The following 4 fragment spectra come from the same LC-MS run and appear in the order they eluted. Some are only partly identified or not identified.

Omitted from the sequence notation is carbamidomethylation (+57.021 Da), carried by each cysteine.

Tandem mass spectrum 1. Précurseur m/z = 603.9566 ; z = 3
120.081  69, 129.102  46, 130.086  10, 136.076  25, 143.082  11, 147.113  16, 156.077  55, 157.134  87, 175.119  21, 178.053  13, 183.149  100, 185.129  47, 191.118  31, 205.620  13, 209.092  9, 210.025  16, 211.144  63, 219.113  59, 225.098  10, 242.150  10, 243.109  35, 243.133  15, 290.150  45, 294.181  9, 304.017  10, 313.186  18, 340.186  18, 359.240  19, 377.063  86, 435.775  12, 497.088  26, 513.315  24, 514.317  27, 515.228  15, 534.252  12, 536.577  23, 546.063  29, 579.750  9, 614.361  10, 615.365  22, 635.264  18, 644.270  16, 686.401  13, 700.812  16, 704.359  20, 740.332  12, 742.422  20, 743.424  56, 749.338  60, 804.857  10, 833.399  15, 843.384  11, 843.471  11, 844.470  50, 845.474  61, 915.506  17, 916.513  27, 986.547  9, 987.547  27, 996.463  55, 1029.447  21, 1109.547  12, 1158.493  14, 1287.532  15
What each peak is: y1 +H = 156.08, y2 +S = 243.11, y7 = 843.38, y9 +GE = 1029.45, y9(2+) = 515.23, y10 +E = 1158.49, y10(2+) = 579.75, y11 +E = 1287.53, y11(2+) = 644.27, y12(2+) +L = 700.81, y13(2+) +P = 749.34, b2 +AL = 185.13, b3 +Q = 313.19, y2-H2O = 225.10, y11-H2O(2+) = 635.26, y13-H2O(2+) = 740.33, y14-NH3(2+) = 804.86, a2 = 157.13, internal-PLE = 340.19
Best match: ALQPLEEGEDEEKVSH (0.99)
Modified residues: none
Precursor error: +2.8 ppm
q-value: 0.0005
From protein: Major vault protein (MVP, Q14764)

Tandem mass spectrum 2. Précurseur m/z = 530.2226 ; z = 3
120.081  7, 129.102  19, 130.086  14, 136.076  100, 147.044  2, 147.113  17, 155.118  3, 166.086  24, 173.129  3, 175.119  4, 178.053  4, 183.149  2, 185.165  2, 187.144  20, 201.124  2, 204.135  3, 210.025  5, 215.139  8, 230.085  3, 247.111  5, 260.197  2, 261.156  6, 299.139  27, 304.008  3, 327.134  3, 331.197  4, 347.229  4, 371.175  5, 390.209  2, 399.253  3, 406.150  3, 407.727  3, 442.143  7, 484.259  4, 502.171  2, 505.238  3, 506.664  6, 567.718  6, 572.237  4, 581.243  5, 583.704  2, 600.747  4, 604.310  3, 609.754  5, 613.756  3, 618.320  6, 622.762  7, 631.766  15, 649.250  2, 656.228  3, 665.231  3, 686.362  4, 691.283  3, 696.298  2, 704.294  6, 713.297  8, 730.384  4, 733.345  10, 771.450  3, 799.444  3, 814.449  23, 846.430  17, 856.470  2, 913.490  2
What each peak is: y1 +K = 147.11, y2 +L = 260.20, y3 +S = 347.23, y11(2+) = 581.24, y12(2+) +T = 631.77, y13(2+) +Y = 713.30, b2 +YY = 327.13, y1-H2O = 129.10, y1-NH3 = 130.09, y4-NH3(2+) = 215.14, y11-H2O(2+) = 572.24, y12-H2O(2+) = 622.76, y13-H2O(2+) = 704.29, a2 = 299.14, internal-SL-CO = 173.13, internal-SL = 201.12, imm(Y) = 136.08
Best match: YYTSASGDEMVSLK + a calcium ion in place of two protons (+37.947 Da) (site open) (0.40)

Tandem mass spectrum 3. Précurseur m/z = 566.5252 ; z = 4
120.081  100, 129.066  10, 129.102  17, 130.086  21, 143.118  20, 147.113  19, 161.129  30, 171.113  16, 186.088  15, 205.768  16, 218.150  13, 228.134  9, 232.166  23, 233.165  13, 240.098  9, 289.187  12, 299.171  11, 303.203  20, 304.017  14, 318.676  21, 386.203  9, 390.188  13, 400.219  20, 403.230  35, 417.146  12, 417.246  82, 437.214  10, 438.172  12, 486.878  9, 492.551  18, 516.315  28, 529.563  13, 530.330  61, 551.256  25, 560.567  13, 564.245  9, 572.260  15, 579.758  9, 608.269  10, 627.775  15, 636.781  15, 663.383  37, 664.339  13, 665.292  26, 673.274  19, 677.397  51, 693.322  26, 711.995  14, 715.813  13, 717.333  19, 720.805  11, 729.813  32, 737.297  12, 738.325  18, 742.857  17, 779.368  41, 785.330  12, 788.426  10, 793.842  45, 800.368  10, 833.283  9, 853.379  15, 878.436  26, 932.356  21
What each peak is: y1 +K = 147.11, y2 +A = 218.15, y3 +A = 289.19, y4 +N = 403.23, y5 +I = 516.32, y6 +F = 663.38, y14(2+) = 800.37, y19(3+) = 717.33, b2 +LG = 171.11, b4 +EH = 437.21, b5 +N = 551.26, b6 +I = 664.34, y1-H2O = 129.10, y1-NH3 = 130.09, y4-NH3 = 386.20, a2 = 143.12, internal-INA = 299.17, internal-GEHN = 438.17, imm(F) = 120.08
Best match: LGEHNIEVLEGNEQFINAAK + a potassium ion in place of a proton (+37.956 Da) (site open) (0.90)

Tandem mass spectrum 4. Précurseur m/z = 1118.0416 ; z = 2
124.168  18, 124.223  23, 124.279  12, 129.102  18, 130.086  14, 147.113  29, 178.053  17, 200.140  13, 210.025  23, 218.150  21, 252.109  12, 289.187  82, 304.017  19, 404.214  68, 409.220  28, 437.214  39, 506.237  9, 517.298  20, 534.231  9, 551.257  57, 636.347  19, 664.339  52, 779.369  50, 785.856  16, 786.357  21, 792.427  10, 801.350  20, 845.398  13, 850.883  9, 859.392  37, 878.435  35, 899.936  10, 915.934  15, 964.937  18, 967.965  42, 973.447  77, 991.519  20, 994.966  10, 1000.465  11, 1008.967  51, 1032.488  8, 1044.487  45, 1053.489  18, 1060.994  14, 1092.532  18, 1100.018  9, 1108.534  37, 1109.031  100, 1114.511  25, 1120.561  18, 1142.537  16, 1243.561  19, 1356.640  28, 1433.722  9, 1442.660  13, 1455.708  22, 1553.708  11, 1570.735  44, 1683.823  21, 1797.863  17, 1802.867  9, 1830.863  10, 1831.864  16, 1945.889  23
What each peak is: y1 +K = 147.11, y2 +A = 218.15, y3 +A = 289.19, y16(2+) = 899.94, b4 = 437.21, b5 +N = 551.26, b6 +I = 664.34, b7 +D = 779.37, b8 +V = 878.44, b9 +L = 991.52, b10 +E = 1120.56, y1-H2O = 129.10, y1-NH3 = 130.09, y2-H2O = 200.14, y14-H2O = 1553.71, b5-NH3 = 534.23, b17-H2O(2+) = 964.94, b18-H2O(2+) = 1000.47, a4 = 409.22, a6 = 636.35, prec-H2O(2+) = 1109.03
Best match: LGEHNIDVLEGNEQFINAAK plus an aluminium ion in place of three protons (+23.958 Da), site not determined (0.90)
From protein: Trypsin (P00761)

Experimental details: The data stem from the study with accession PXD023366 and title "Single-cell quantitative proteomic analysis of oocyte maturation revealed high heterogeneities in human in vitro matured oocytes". Source species: Homo sapiens. Single-cell label-free proteomics compared human oocytes at the germinal vesicle (immature) stage with metaphase II oocytes matured in vitro or in vivo, to describe protein changes during maturation and heterogeneity of in vitro matured oocytes. Several oocytes were often taken from the same donor. Single oocytes lysed in RapiGest, reduced with DTT, alkylated with iodoacetamide, digested with trypsin, desalted on StageTips; label-free LC-MS/MS on a Q Exactive HF. Conditions of this sample: material: oocyte (single cell); time: germinal vesicle stage; treatment: none (immature). Protease: trypsin. Instrument: Q Exactive HF, HCD.